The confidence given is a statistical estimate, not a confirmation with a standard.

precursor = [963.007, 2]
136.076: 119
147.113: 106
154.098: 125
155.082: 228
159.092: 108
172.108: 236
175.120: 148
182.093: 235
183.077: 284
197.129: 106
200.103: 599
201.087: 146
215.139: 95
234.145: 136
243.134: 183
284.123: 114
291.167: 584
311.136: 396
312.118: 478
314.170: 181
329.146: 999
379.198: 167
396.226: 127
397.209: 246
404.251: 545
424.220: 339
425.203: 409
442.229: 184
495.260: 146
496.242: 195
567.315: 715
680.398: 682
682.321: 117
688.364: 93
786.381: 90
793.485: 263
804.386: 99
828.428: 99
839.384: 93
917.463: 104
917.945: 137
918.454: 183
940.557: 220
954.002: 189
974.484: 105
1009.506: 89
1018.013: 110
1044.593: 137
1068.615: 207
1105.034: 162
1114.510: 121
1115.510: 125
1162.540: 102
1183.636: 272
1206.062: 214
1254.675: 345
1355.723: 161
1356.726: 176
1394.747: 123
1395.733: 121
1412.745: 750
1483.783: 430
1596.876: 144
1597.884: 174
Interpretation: QAELAGTADQFILYLGSK (0.99)
Modifications: none | Elemental formula: C87H137N21O28 | Intensity explained: 77% | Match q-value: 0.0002 | Observed mass: 1923.999 Da | Residues the ladder does not order: Q1-A2
Peak labels: 136.076 is imm(Y); 147.113 is y1; 172.108 is a2; 182.093 is b2-18; 183.077 is b2-17; 200.103 is b2; 201.087 is internal-AE; 215.139 is internal-EL-28; 234.145 is y2; 243.134 is internal-EL; 291.167 is y3; 311.136 is b3-18; 312.118 is b3-17; 314.170 is internal-AEL; 329.146 is b3; 404.251 is y4; 424.220 is b4-18; 425.203 is b4-17; 442.229 is b4; 495.260 is b5-18; 496.242 is b5-17; 567.315 is y5; 680.398 is y6; 793.485 is y7; 839.384 is b9-18; 940.557 is y8; 954.002 is prec-18^2; 1068.615 is y9; 1114.510 is b11-18; 1115.510 is b11-17; 1183.636 is y10; 1254.675 is y11; 1355.723 is y12; 1356.726 is y12 isotope; 1412.745 is y13; 1483.783 is y14; 1596.876 is y15; 1597.884 is y15 isotope

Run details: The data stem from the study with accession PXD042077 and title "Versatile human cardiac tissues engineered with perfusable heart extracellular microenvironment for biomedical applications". In terms of species, the sample is from Sus scrofa domesticus. Experimental condition: material: decellularized heart extracellular matrix hydrogel. Protein digestion was performed with trypsin. Instrument = Q Exactive HF; fragmentation = HCD.